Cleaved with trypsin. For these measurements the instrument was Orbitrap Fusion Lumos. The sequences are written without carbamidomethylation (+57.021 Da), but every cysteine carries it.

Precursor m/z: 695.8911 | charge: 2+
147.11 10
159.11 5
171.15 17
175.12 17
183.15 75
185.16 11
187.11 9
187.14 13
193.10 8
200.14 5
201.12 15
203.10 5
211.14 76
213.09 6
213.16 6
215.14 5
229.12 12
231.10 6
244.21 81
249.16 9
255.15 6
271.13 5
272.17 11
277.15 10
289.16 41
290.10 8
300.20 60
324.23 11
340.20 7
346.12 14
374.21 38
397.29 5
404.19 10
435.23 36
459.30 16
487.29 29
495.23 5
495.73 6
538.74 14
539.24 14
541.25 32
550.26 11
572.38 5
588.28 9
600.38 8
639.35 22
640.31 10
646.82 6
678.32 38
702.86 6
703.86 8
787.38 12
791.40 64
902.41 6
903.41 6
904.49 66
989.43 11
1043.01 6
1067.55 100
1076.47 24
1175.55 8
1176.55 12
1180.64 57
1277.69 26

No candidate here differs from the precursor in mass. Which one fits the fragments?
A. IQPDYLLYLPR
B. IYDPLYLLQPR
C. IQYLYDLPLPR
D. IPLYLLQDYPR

Candidate D. b and y ions matched to peaks: 4 for A, 5 for B, 4 for C and 15 for D.

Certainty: 99%
Peak assignments:
m/z 175.12: y1
m/z 272.17: y2
m/z 435.23: y3
m/z 550.26: y4
m/z 678.32: y5
m/z 791.40: y6
m/z 904.49: y7
m/z 1067.55: y8
m/z 1180.64: y9
m/z 1277.69: y10
m/z 639.35: y10++
m/z 211.14: b2
m/z 324.23: b3
m/z 487.29: b4
m/z 600.38: b5
m/z 255.15: y2-NH3
m/z 183.15: a2
m/z 459.30: a4
m/z 572.38: a5
m/z 249.16: int. LY-CO
m/z 277.15: int. LY
m/z 374.21: int. PLY